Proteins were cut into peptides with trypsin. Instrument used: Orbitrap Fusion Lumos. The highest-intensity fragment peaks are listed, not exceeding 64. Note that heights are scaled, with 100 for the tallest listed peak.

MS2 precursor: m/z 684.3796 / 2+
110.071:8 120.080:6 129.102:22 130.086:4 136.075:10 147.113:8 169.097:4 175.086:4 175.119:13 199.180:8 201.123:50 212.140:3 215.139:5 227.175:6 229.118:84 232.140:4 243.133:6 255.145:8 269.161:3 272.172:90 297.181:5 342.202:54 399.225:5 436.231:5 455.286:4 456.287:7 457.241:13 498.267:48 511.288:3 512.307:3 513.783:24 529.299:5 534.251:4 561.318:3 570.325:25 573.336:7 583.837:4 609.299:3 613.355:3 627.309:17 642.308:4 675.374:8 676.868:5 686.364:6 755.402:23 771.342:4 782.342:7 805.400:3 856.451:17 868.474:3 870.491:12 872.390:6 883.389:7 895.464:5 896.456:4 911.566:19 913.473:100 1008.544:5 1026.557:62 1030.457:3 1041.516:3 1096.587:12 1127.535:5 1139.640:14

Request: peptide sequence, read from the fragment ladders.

Precursor record: m/z 684.3796 | charge 2+ | neutral mass 1366.745 Da.

Here is the y series, read from the C-terminus and starting from water plus a proton (19.018):
y1 175.119: +156.101 = R
y2 272.172: +97.053 = P
y4 498.267: +226.095 = possibly E + P
y5 627.309: +129.042 = E
y6 755.402: +128.093 = K
y7 856.451: +101.049 = T
y8 913.473: +57.022 = G
y9 1026.557: +113.084 = L/I
y10 1139.640: +113.083 = L/I
Remainder from the last y ion to MH+: 228.11 = possibly D + L/I, or E + V, or M + P

The b ladder begins at 1.007 (a proton) and is read from the N-terminus:
b2 229.118: +228.111 = possibly D + L/I, or E + V, or M + P
b3 342.202: +113.084 = L/I
b4 455.286: +113.084 = L/I
b5 512.307: +57.021 = G
b6 613.355: +101.048 = T
b8 870.491: +257.136 = possibly A + W, or E + K, or R + T
b10 1096.587: +226.096 = possibly E + P
From: last b ion; to: whole peptide (MH+ - H2O); difference: 253.15 = possibly P + R

Result: <gap 228.111>LLGTKE<gap 226.096>PR, incomplete where a mass is shown. L stands for leucine or isoleucine, which have the same mass.

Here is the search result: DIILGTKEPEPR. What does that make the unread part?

228.111 = DI (calculated 228.111)
226.096 = PE (calculated 226.095)
Total: 1366.746 Da calculated, 1366.745 Da from the precursor.

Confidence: 99%
Assigned peaks:
175.119 → y1
272.172 → y2
498.267 → y4
627.309 → y5
755.402 → y6
856.451 → y7
913.473 → y8
457.241 → y8 2+
1026.557 → y9
513.783 → y9 2+
1139.640 → y10
570.325 → y10 2+
229.118 → b2
342.202 → b3
455.286 → b4
512.307 → b5
613.355 → b6
870.491 → b8
1096.587 → b10
255.145 → y2-NH3
609.299 → y5-H2O
895.464 → y8-H2O
1008.544 → y9-H2O
561.318 → y10-H2O 2+
201.123 → a2
675.374 → prec-H2O 2+
199.180 → internal II-CO
227.175 → internal II